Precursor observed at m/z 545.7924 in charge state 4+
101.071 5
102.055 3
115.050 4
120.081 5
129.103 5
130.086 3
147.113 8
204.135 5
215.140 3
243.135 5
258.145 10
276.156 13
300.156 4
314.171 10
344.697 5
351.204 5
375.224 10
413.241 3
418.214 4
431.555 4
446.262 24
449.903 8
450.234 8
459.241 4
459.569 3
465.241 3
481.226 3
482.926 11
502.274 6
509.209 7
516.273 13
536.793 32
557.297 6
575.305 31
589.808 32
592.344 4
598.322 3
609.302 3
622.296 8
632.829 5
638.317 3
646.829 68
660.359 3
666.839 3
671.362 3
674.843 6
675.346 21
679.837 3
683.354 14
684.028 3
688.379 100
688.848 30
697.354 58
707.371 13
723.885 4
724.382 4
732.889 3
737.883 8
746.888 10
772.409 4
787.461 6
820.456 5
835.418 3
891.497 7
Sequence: GGQEHLGRPVFNTVLEAVEK
Probability: 99%
PTMs: none
Formula: C96H154N28O30
Calculated mass: 2179.1386 Da
Precursor mass error: +0.9 ppm
Intensity explained: 54%
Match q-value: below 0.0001
Source protein: Succinate--CoA ligase [ADP-forming] subunit alpha (sucD, F0RCP9)
Neutral mass: 2179.140 Da
Residues the ladder does not order: Q3-H5, G7-R8, P9-V10
Fragment assignments:
101.071 5 imm. Q
102.055 3 imm. E
115.050 4 b2
120.081 5 imm. F
129.103 5 y1-H2O
130.086 3 y1-NH3
147.113 8 y1
204.135 5 unassigned
215.140 3 internal-LE-CO
243.135 5 internal-LE
258.145 10 y2-H2O
276.156 13 y2
300.156 4 internal-EAV
314.171 10 internal-LEA
344.697 5 y6 2+
351.204 5 unassigned
375.224 10 y3
413.241 3 internal-VLEA
418.214 4 b8 2+
431.555 4 b12 3+
446.262 24 y4
449.903 8 unassigned
450.234 8 unassigned
459.241 4 unassigned
459.569 3 unassigned
465.241 3 b13 3+
481.226 3 unassigned
482.926 11 unassigned
502.274 6 unassigned
509.209 7 b5
516.273 13 b10 2+
536.793 32 unassigned
557.297 6 y5-H2O
575.305 31 y5
589.808 32 b11 2+
592.344 4 unassigned
598.322 3 unassigned
609.302 3 unassigned
622.296 8 b6
632.829 5 unassigned
638.317 3 b12-NH3 2+
646.829 68 b12 2+
660.359 3 unassigned
666.839 3 unassigned
671.362 3 y6-NH3
674.843 6 unassigned
675.346 21 unassigned
679.837 3 unassigned
683.354 14 unassigned
684.028 3 unassigned
688.379 100 unassigned
688.848 30 unassigned
697.354 58 b13 2+
707.371 13 unassigned
723.885 4 unassigned
724.382 4 unassigned
732.889 3 unassigned
737.883 8 b14-H2O 2+
746.888 10 b14 2+
772.409 4 unassigned
787.461 6 y7
820.456 5 unassigned
835.418 3 b8
891.497 7 unassigned

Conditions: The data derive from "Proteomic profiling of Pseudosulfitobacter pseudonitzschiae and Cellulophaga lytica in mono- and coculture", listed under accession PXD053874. The study covers Cellulophaga lytica and Pseudosulfitobacter pseudonitzschiae. Experimental condition: material: cells from agar colonies; medium: RMAR agar (1.2% agar). Digestion was done with trypsin. MS instrument: Orbitrap Exploris 480 | fragmentation: HCD.